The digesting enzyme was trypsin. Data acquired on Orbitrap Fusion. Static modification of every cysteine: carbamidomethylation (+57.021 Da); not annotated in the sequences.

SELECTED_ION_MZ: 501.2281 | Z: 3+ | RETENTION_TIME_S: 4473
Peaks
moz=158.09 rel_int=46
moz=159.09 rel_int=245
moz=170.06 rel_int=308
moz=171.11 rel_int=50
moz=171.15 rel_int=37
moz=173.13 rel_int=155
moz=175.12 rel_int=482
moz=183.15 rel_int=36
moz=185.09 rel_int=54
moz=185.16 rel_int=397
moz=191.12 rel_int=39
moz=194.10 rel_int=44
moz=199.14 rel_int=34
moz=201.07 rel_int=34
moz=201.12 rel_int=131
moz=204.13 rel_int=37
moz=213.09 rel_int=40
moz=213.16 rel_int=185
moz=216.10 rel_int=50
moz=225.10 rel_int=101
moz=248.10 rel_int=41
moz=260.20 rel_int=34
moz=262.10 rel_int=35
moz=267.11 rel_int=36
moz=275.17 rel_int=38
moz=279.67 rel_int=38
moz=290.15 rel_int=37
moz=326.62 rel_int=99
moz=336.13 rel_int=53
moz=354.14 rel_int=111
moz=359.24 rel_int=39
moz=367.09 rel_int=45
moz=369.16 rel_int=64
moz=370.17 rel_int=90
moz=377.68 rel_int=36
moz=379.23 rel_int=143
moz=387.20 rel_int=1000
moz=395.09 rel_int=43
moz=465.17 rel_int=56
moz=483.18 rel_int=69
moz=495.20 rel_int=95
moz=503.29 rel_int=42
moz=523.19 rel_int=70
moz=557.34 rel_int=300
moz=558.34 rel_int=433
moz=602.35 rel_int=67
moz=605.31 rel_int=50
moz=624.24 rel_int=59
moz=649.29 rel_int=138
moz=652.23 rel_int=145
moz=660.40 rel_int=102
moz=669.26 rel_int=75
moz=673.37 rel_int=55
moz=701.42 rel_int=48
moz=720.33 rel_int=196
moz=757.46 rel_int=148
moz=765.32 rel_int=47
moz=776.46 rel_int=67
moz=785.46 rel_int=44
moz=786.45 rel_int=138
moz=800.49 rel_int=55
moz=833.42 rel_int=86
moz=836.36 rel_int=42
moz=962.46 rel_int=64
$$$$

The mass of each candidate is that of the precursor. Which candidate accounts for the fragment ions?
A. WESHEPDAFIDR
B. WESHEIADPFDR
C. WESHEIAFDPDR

WESHEIAFDPDR, choice C. Tally of matched b and y ions: 5 for A, 7 for B and 9 for C.

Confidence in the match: almost certain, 99%
Peaks accounted for: 158.09 (y1-NH3), 159.09 (imm W), 175.12 (y1), 194.10 (y3²⁺), 290.15 (y2), 336.13 (internal-ESH-H2O), 354.14 (internal-ESH), 370.17 (y3-NH3), 387.20 (y3), 483.18 (internal-ESHE), 649.29 (y5), 669.26 (b5), 720.33 (y6), 833.42 (y7), 962.46 (y8)